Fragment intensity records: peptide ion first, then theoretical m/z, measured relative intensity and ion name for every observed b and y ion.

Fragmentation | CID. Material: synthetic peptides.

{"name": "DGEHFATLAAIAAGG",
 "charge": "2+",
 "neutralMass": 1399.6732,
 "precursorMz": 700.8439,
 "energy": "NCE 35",
 "peaks": [[204.098,1,"y3"],[275.135,4,"y4"],[302.098,2,"b3"],[388.219,3,"y5"],[436.201,1,"b8^2+"],[439.157,2,"b4"],[459.256,3,"y6"],[507.238,6,"b10^2+"],[530.293,5,"y7"],[550.298,3,"y12^2+"],[563.780,22,"b11^2+"],[586.226,4,"b5"],[599.299,87,"b12^2+"],[634.817,100,"b13^2+"],[643.330,5,"y14^2+"],[643.377,5,"y8"],[657.263,11,"b6"],[663.328,82,"b14^2+"],[744.425,2,"y9"],[758.310,2,"b7"],[815.462,1,"y10"],[871.394,6,"b8"],[942.432,5,"b9"],[962.531,1,"y11"],[1013.469,13,"b10"],[1099.589,3,"y12"],[1126.553,19,"b11"],[1197.590,7,"b12"],[1228.632,14,"y13"],[1268.627,1,"b13"],[1285.654,1,"y14"]]}

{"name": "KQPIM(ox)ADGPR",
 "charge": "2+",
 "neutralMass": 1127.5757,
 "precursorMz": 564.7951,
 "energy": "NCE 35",
 "peaks": [[175.119,1,"y1"],[257.161,7,"b2"],[258.132,1,"y5^2+"],[272.172,2,"y2"],[329.193,37,"y3"],[331.650,1,"y6^2+"],[354.214,1,"b3"],[388.192,3,"y7^2+"],[400.702,1,"b7^2+"],[429.213,1,"b8^2+"],[436.718,9,"y8^2+"],[444.220,4,"y4"],[467.298,1,"b4"],[477.739,1,"b9^2+"],[500.748,16,"y9^2+"],[515.257,8,"y5"],[614.333,1,"b5"],[662.293,5,"y6"],[685.370,1,"b6"],[775.377,2,"y7"],[800.397,30,"b7"],[857.419,1,"b8"],[872.429,100,"y8"],[954.471,1,"b9"],[1000.488,8,"y9"]]}

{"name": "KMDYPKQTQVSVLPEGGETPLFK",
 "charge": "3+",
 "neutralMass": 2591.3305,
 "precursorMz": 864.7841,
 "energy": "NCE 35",
 "peaks": [[260.143,1,"b2"],[294.181,1,"y2"],[303.186,1,"y5^2+"],[318.147,1,"b5^2+"],[375.170,2,"b3"],[382.194,1,"b6^2+"],[396.219,1,"y7^2+"],[407.265,1,"y3"],[446.223,1,"b7^2+"],[489.251,1,"y9^2+"],[504.318,4,"y4"],[538.233,30,"b4"],[560.776,1,"b9^2+"],[594.319,5,"y11^2+"],[605.366,2,"y5"],[610.311,5,"b10^2+"],[635.286,2,"b5"],[653.827,2,"b11^2+"],[687.369,1,"y13^2+"],[703.361,19,"b12^2+"],[734.408,2,"y6"],[736.903,1,"y14^2+"],[759.903,94,"b13^2+"],[763.381,2,"b6"],[791.430,3,"y7"],[800.933,1,"y15^2+"],[808.429,3,"b14^2+"],[848.451,6,"y8"],[851.457,1,"y16^2+"],[872.951,2,"b15^2+"],[891.439,1,"b7"],[901.461,4,"b16^2+"],[915.486,1,"y17^2+"],[929.972,1,"b17^2+"],[977.494,4,"y9"],[979.533,1,"y18^2+"],[992.487,1,"b8"],[994.493,4,"b18^2+"],[1028.060,5,"y19^2+"],[1045.017,7,"b19^2+"],[1074.547,100,"y10"],[1093.544,1,"b20^2+"],[1109.591,8,"y20^2+"],[1120.546,1,"b9"],[1150.086,3,"b21^2+"],[1167.105,3,"y21^2+"],[1187.631,15,"y11"],[1219.614,2,"b10"],[1223.620,4,"b22^2+"],[1232.625,6,"y22^2+"],[1286.699,3,"y12"],[1306.646,1,"b11"],[1373.731,4,"y13"],[1405.714,3,"b12"],[1472.800,1,"y14"],[1518.798,6,"b13"],[1600.858,1,"y15"],[1701.906,1,"y16"]]}

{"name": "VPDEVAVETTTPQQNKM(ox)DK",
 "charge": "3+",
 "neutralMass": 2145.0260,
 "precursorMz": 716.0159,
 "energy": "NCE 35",
 "peaks": [[262.140,1,"y2"],[312.155,3,"b3"],[326.160,1,"y5^2+"],[390.189,1,"y6^2+"],[409.175,2,"y3"],[441.198,19,"b4"],[454.219,2,"y7^2+"],[537.270,1,"y4"],[540.266,10,"b5"],[553.269,9,"y9^2+"],[603.793,7,"y10^2+"],[611.304,12,"b6"],[651.313,3,"y5"],[654.317,18,"y11^2+"],[710.372,1,"b7"],[718.838,3,"y12^2+"],[768.372,45,"y13^2+"],[779.372,2,"y6"],[803.891,100,"y14^2+"],[839.415,5,"b8"],[853.425,51,"y15^2+"],[869.436,1,"b16^2+"],[907.430,1,"y7"],[940.462,4,"b9"],[942.954,1,"b17^2+"],[1004.483,24,"y8"],[1023.986,53,"y18^2+"],[1041.510,1,"b10"],[1105.531,3,"y9"],[1142.558,1,"b11"],[1206.578,1,"y10"],[1239.610,1,"b12"],[1307.626,1,"y11"],[1367.669,1,"b13"],[1436.669,1,"y12"],[1495.728,1,"b14"],[1535.737,1,"y13"]]}

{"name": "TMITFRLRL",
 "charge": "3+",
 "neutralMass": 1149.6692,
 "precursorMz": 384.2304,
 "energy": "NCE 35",
 "peaks": [[132.102,5,"y1"],[201.147,1,"y3^2+"],[233.095,10,"b2"],[279.198,1,"y4^2+"],[288.203,1,"y2"],[346.180,2,"b3"],[352.732,6,"y5^2+"],[375.702,13,"b6^2+"],[401.287,1,"y3"],[403.256,10,"y6^2+"],[432.244,1,"b7^2+"],[447.227,1,"b4"],[459.798,100,"y7^2+"],[510.295,2,"b8^2+"],[525.318,11,"y8^2+"],[557.388,1,"y4"],[750.397,1,"b6"],[918.588,1,"y7"]]}

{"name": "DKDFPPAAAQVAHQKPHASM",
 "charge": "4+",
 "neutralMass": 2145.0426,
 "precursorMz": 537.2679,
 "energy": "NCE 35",
 "peaks": [[180.082,1,"b3^2+"],[223.097,1,"y4^2+"],[224.116,1,"y6^3+"],[237.090,2,"y2"],[244.129,3,"b2"],[302.142,11,"b5^2+"],[308.127,1,"y3"],[312.489,3,"y8^3+"],[336.168,1,"y9^3+"],[350.669,23,"b6^2+"],[359.156,2,"b3"],[369.191,2,"y10^3+"],[386.187,13,"b7^2+"],[399.700,3,"y7^2+"],[411.877,4,"y11^3+"],[421.706,15,"b8^2+"],[435.556,7,"y12^3+"],[445.186,3,"y4"],[457.224,15,"b9^2+"],[459.235,21,"y13^3+"],[468.229,4,"y8^2+"],[503.748,19,"y9^2+"],[506.225,39,"b4"],[515.265,57,"y15^3+"],[521.254,3,"b10^2+"],[542.239,4,"y5"],[547.616,28,"y16^3+"],[553.282,13,"y10^2+"],[570.788,5,"b11^2+"],[596.638,4,"y17^3+"],[603.277,26,"b5"],[606.306,4,"b12^2+"],[613.648,10,"b17^3+"],[617.311,30,"y11^2+"],[637.327,11,"b18^3+"],[652.830,61,"y12^2+"],[666.338,33,"b19^3+"],[670.334,3,"y6"],[674.836,16,"b13^2+"],[688.349,100,"y13^2+"],[700.330,2,"b6"],[723.867,50,"y14^2+"],[738.865,3,"b14^2+"],[771.367,9,"b7"],[772.394,94,"y15^2+"],[798.393,2,"y7"],[820.920,3,"y16^2+"],[842.404,6,"b8"],[851.439,2,"b16^2+"],[894.454,1,"y17^2+"],[913.441,1,"b9"],[935.452,3,"y8"],[1006.489,1,"y9"],[1016.015,1,"y19^2+"],[1041.500,1,"b10"],[1105.557,1,"y10"],[1304.653,1,"y12"]]}

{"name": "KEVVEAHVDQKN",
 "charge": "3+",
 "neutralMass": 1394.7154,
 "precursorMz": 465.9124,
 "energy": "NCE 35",
 "peaks": [[133.061,3,"y1"],[179.110,1,"b3^2+"],[195.111,4,"y3^2+"],[228.644,1,"b4^2+"],[258.145,6,"b2"],[261.156,1,"y2"],[293.166,3,"b5^2+"],[302.158,1,"y5^2+"],[357.213,6,"b3"],[370.688,6,"y6^2+"],[389.214,54,"y3"],[397.214,57,"b7^2+"],[406.206,81,"y7^2+"],[446.748,99,"b8^2+"],[504.241,94,"y4"],[504.261,94,"b9^2+"],[520.262,18,"y9^2+"],[568.291,44,"b10^2+"],[569.796,33,"y10^2+"],[585.324,39,"b5"],[603.310,32,"y5"],[632.338,97,"b11^2+"],[634.318,100,"y11^2+"],[656.361,10,"b6"],[740.369,3,"y6"],[793.420,4,"b7"],[892.489,2,"b8"],[1007.516,5,"b9"],[1039.517,1,"y9"],[1135.574,2,"b10"]]}

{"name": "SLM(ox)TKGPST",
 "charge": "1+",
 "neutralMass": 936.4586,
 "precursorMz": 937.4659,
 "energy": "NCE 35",
 "peaks": [[304.150,1,"y3"],[348.159,12,"b3"],[361.172,7,"y4"],[449.206,47,"b4"],[489.267,41,"y5"],[577.301,52,"b5"],[590.314,46,"y6"],[634.323,100,"b6"],[731.376,4,"b7"],[737.350,28,"y7"],[818.408,54,"b8"],[850.434,2,"y8"]]}

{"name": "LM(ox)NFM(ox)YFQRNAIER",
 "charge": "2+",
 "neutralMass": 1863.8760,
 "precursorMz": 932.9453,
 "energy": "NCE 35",
 "peaks": [[304.162,1,"y2"],[375.170,14,"b3"],[417.246,12,"y3"],[488.283,34,"y4"],[517.281,12,"y8^2+"],[522.238,8,"b4"],[598.812,10,"y9^2+"],[602.326,74,"y5"],[632.286,9,"b9^2+"],[669.273,12,"b5"],[672.330,37,"y10^2+"],[689.308,20,"b10^2+"],[724.826,25,"b11^2+"],[745.864,12,"y11^2+"],[758.427,23,"y6"],[781.368,22,"b12^2+"],[802.886,100,"y12^2+"],[832.337,22,"b6"],[845.889,9,"b13^2+"],[876.403,24,"y13^2+"],[886.485,30,"y7"],[979.405,4,"b7"],[1033.554,10,"y8"],[1107.464,1,"b8"],[1196.617,3,"y9"],[1263.565,17,"b9"],[1343.652,4,"y10"],[1377.608,3,"b10"],[1448.645,5,"b11"],[1490.721,2,"y11"],[1561.729,8,"b12"],[1604.764,1,"y12"],[1690.772,39,"b13"]]}

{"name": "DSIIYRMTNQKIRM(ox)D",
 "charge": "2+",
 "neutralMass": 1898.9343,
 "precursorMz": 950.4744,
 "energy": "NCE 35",
 "peaks": [[316.150,1,"b3"],[429.234,1,"b4"],[437.181,1,"y3"],[440.223,1,"b7^2+"],[550.265,1,"y4"],[576.779,1,"y9^2+"],[592.298,1,"b5"],[678.360,1,"y5"],[732.387,1,"b12^2+"],[736.361,1,"y11^2+"],[748.399,1,"b6"],[806.419,1,"y6"],[810.438,8,"b13^2+"],[849.445,1,"y13^2+"],[879.439,1,"b7"],[883.956,13,"b14^2+"],[892.961,100,"y14^2+"],[920.462,15,"y7"],[980.487,1,"b8"],[1021.510,1,"y8"],[1094.530,1,"b9"],[1152.550,1,"y9"],[1222.589,1,"b10"],[1350.683,1,"b11"],[1463.767,1,"b12"],[1471.714,1,"y11"],[1619.869,1,"b13"]]}